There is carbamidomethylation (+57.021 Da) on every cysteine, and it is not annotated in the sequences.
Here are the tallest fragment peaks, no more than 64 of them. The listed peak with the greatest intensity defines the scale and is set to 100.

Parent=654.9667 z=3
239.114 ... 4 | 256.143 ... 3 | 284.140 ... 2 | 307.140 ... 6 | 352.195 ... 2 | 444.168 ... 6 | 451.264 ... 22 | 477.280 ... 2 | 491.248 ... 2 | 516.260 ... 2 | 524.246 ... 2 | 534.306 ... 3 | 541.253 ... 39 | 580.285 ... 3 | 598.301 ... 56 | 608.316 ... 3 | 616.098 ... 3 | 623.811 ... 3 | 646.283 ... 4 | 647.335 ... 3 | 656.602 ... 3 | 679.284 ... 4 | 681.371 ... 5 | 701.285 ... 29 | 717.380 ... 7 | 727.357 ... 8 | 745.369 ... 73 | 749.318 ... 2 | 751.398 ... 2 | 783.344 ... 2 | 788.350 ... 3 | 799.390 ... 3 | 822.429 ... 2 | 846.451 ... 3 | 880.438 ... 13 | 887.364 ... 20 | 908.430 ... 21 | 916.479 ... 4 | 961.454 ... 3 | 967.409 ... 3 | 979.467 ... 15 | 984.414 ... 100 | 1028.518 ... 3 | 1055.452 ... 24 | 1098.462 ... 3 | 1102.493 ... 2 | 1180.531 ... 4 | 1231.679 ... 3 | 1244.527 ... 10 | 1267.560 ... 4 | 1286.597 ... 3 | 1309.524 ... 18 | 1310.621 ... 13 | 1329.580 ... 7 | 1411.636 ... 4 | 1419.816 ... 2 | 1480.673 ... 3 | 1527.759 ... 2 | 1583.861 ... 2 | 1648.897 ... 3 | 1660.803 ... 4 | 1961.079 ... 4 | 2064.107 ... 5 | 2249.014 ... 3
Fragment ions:
m/z 307.140: y2 +CK
m/z 541.253: y4 +PH
m/z 701.285: y5 +C
m/z 887.364: y6 +W
m/z 984.414: y7 +P
m/z 1055.452: y8 +A
m/z 239.114: b2 +HT
m/z 352.195: b3 +L
m/z 451.264: b4 +V
m/z 598.301: b5 +M(ox)
m/z 745.369: b6 +F
m/z 908.430: b7 +Y
m/z 979.467: b8 +A
m/z 580.285: b5-H2O
m/z 681.371: b6-CH4SO
m/z 727.357: b6-H2O
m/z 961.454: b8-H2O
m/z 880.438: a7
m/z 256.143: int. PW-CO
m/z 284.140: int. PW
m/z 444.168: int. PWC
Proposed sequence: HTLVM(ox)FYAPWCPHCK
Confidence in the match: 99%
Close rivals: none close
Mods: oxidation on M5 | Formula: C90H127N23O21S3 | Calculated monoisotopic mass: 1961.8739 Da | Precursor error: +2.2 ppm | Bonds covered: 11 of 14 | Protein match: Protein disulfide-isomerase A5 (Pdia5, Q921X9) | Position in protein: 414-428 | Taxon: Mus musculus | Measured neutral mass: 1961.878 Da | Residues the ladder does not order: H1-T2, P12-H13, C14-K15

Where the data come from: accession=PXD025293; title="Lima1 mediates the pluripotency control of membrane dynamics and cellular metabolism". The sample derives from Mus musculus. Experimental condition: treatment: proximity-dependent biotinylation of Lima1 interactors; extract: anti-biotin antibody enrichment of biotinylated peptides. Cleaved with trypsin. Spectra from timsTOF Pro. Peaks come from MaxQuant's processed lists, in which most multiply charged fragments are given as 1+.